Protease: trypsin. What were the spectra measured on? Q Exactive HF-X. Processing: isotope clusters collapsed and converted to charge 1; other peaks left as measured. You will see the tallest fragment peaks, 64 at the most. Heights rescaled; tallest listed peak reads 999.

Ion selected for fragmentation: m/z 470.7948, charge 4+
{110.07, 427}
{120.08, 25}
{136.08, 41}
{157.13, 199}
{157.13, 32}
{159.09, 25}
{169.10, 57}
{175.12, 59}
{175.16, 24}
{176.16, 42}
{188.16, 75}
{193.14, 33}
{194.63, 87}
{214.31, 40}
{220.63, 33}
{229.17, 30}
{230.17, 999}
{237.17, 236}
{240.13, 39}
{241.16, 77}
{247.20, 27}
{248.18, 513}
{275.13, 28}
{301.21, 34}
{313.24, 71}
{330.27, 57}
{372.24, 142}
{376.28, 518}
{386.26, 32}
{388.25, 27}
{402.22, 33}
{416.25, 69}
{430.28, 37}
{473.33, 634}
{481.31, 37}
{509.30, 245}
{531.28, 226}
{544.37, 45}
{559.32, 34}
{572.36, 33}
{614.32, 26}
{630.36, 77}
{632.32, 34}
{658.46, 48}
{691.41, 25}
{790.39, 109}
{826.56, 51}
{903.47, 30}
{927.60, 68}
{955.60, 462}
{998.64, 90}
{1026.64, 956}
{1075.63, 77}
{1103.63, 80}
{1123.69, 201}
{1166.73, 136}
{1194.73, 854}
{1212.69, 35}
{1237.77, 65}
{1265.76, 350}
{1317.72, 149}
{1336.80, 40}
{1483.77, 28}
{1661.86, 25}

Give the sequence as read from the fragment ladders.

Since the precursor at m/z 470.7948 has charge 4+, its neutral mass is 1879.150 Da.

y series read C-terminus first; origin at water plus a proton (19.018):
y1 376.28: +357.26 = K(+229.16)
y2 473.33: +97.05 = P
y3 544.37: +71.04 = A
Spacing between the final y ion and MH+: 1335.79 = a gap (residues unknown)

From the N-terminus, the b series, with one proton (1.007) as its origin:
b1 301.21: +300.20 = A with the terminal +229.16
b2 658.46: +357.25 = K(+229.16)
b4 826.56: +168.10 = maybe A + P; order not shown
b5 955.60: +129.04 = E
b6 1026.64: +71.04 = A
b7 1123.69: +97.05 = P
b8 1194.73: +71.04 = A
b9 1265.76: +71.03 = A
b10 1336.80: +71.04 = A
Step from the final b ion to the whole peptide (MH+ - H2O): 525.35 = a gap (residues unknown)

The steps fix (+229.16)-AK(+229.16)[168.10]EAPAAAAPK(+229.16), where a mass stands for residues that they leave open.

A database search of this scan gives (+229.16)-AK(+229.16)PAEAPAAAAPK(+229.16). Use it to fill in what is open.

Gap 168.10 -> PA (168.090)
The whole peptide comes to 1879.150 Da, against 1879.150 measured.

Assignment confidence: near certain
Assignments: int PA = 169.10 | tag ion = 230.17 | y2++ = 237.17 | int APA = 240.13 | b1 = 301.21 | y1 = 376.28 | y2 = 473.33 | y3 = 544.37 | b2 = 658.46 | b4 = 826.56 | a5 = 927.60 | b5 = 955.60 | a6 = 998.64 | b6 = 1026.64 | b7 = 1123.69 | a8 = 1166.73 | b8 = 1194.73 | a9 = 1237.77 | b9 = 1265.76 | b10 = 1336.80